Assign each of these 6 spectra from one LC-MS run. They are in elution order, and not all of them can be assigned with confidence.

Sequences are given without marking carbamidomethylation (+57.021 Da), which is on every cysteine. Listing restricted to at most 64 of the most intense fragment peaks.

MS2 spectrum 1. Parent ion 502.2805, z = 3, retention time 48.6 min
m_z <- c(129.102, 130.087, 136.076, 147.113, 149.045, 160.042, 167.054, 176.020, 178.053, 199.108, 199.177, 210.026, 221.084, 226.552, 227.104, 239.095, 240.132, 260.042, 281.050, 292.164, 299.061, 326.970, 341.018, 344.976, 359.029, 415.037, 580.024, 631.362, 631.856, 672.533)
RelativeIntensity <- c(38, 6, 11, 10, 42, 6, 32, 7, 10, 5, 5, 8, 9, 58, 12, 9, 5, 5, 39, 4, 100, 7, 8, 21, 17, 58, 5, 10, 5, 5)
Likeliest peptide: KDPELYKELLEK [highly likely, 90%]
Peak annotations: y1-H2O (129.102); y1-NH3 (130.087); immonium Y (136.076); y1 (147.113); b2-NH3 (227.104); b5++ (292.164); y5 (631.362)

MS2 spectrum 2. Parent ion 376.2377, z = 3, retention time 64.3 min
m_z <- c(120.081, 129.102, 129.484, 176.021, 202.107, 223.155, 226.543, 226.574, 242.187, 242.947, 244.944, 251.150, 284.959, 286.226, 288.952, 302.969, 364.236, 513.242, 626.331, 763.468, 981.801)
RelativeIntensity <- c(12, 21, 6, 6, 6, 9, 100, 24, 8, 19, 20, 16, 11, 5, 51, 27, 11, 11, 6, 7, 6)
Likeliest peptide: LHLFDLLKK [highly likely, 90%]
Peak annotations: immonium F (120.081); y1-H2O (129.102); a2 (223.155); b2 (251.150); b3 (364.236); b5 (626.331); y6 (763.468)

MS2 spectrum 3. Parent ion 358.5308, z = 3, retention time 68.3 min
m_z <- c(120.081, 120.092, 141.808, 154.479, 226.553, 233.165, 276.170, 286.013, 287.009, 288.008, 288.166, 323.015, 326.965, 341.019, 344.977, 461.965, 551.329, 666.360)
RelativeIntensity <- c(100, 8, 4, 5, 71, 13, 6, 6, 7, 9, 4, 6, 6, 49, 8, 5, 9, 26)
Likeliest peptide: FFLDFTKR [highly likely, 90%]
Peak annotations: immonium F (120.081); y4++ (276.170); y4 (551.329); y5 (666.360)

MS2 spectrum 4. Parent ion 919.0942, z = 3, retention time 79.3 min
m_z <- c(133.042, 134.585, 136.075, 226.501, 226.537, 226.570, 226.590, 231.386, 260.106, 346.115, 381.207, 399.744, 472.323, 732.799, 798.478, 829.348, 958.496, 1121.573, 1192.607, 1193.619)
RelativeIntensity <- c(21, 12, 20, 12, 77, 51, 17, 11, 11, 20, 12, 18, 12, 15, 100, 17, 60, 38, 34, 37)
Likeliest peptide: LENTECVLCGQCVAYCPTGALAIR [about even, 60%]
Peak annotations: immonium C(cam) (133.042); immonium Y (136.075); int CV (260.106); int CGQ (346.115); y8++ (399.744); y4 (472.323); y8 (798.478); y10 (1121.573); y11 (1192.607); y11 13C (1193.619)

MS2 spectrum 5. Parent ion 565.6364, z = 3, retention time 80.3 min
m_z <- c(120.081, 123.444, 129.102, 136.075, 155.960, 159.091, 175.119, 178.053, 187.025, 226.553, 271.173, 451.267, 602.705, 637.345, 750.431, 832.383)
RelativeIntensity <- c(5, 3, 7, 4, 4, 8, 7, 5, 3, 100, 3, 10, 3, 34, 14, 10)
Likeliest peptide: LTKDGGMEIIWYLR [about even, 45%]; LTKDGGMEIIWYIR [about even, 45%]
Peak annotations (top candidate): immonium Y (136.075); immonium W (159.091); y1 (175.119); y2-NH3 (271.173); y3 (451.267); y4 (637.345); y5 (750.431); b8 (832.383)

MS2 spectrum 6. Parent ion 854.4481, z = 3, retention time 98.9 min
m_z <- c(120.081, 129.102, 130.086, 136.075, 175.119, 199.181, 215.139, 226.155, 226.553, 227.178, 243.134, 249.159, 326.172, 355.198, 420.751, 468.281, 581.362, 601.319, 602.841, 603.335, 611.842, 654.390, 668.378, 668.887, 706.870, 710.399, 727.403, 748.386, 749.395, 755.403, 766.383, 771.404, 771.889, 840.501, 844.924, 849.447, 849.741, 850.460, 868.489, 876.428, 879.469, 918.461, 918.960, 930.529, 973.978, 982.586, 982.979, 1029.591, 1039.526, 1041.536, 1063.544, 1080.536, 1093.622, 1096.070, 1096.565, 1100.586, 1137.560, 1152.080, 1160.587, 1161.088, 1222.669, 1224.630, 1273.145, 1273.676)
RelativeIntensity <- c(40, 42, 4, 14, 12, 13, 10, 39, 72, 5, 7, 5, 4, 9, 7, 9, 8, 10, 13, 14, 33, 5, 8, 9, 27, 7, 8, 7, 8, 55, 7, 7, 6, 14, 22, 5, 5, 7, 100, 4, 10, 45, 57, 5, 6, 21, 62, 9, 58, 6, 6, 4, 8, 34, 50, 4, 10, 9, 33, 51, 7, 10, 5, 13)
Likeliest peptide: IYSLKPDIVFTFGGFQFPEVEK [highly likely, 90%]
Peak annotations: immonium F (120.081); y1-H2O (129.102); y1-NH3 (130.086); immonium Y (136.075); a2 (249.159); y5 (601.319); y6 (748.386); b8 (930.529); b9 (1029.591); y9 (1080.536); y10 (1137.560); y21++ (1224.630)

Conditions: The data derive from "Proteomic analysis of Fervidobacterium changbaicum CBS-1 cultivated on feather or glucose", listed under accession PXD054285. Taxonomy: Fervidobacterium changbaicum. Sample details: strain: CBS-1; genome: CP026721. Protein digestion was performed with trypsin. Instrument for these spectra: Orbitrap Exploris 480.